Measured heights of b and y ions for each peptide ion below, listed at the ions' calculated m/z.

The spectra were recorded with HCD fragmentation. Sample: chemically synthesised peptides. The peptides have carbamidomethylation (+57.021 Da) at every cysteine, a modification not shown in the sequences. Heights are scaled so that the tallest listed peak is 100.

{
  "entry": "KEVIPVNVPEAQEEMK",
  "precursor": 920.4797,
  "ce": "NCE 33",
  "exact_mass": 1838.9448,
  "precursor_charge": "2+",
  "ions": {"147.113": [16.1, "y1"], "258.145": [24.8, "b2"], "278.153": [6.8, "y2"], "357.213": [21.0, "b3"], "470.297": [31.5, "b4"], "735.334": [7.6, "y6"], "961.430": [67.1, "y8"], "1060.498": [5.3, "y9"], "1174.541": [9.9, "y10"], "1273.609": [4.3, "y11"], "1370.662": [100.0, "y12"]}
}

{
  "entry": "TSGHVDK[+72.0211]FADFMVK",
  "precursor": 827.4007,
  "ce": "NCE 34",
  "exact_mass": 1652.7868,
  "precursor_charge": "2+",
  "ions": {"147.113": [77.8, "y1"], "189.087": [4.3, "b2"], "246.108": [7.0, "b3"], "246.181": [65.6, "y2"], "377.222": [30.4, "y3"], "383.167": [100.0, "b4"], "399.193": [7.7, "b7^2"], "472.727": [13.8, "b8^2"], "482.236": [41.6, "b5"], "508.246": [7.1, "b9^2"], "524.290": [55.2, "y4"], "565.759": [39.8, "b10^2"], "597.263": [30.9, "b6"], "639.317": [15.0, "y5"], "704.850": [23.4, "y11^2"], "710.354": [20.4, "y6"], "733.361": [14.9, "y12^2"], "776.877": [8.4, "y13^2"], "797.379": [43.2, "b7"], "857.423": [28.8, "y7"], "944.447": [34.9, "b8"], "1015.484": [23.3, "b9"], "1057.539": [27.9, "y8"], "1130.511": [83.0, "b10"], "1172.566": [70.8, "y9"], "1271.634": [54.7, "y10"], "1277.580": [59.4, "b11"], "1408.620": [23.5, "b12"], "1465.714": [2.8, "y12"], "1507.689": [7.1, "b13"]}
}

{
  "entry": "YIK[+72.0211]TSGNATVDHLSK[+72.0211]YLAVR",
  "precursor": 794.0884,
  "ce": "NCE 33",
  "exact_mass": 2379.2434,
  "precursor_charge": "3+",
  "ions": {"175.119": [40.7, "y1"], "277.155": [13.1, "b2"], "458.309": [8.5, "y4"], "477.271": [31.0, "b3"], "621.372": [15.9, "y5"], "686.883": [9.7, "y11^2"], "772.925": [11.9, "y13^2"], "821.488": [13.0, "y6"], "829.947": [8.2, "y14^2"], "858.457": [31.3, "y15^2"], "901.973": [56.8, "y16^2"], "908.520": [51.2, "y7"], "952.497": [100.0, "y17^2"], "1021.604": [33.5, "y8"], "1052.555": [44.6, "y18^2"], "1158.663": [30.2, "y9"], "1273.690": [54.9, "y10"], "1372.758": [19.9, "y11"], "1473.806": [13.4, "y12"], "1544.843": [9.3, "y13"]}
}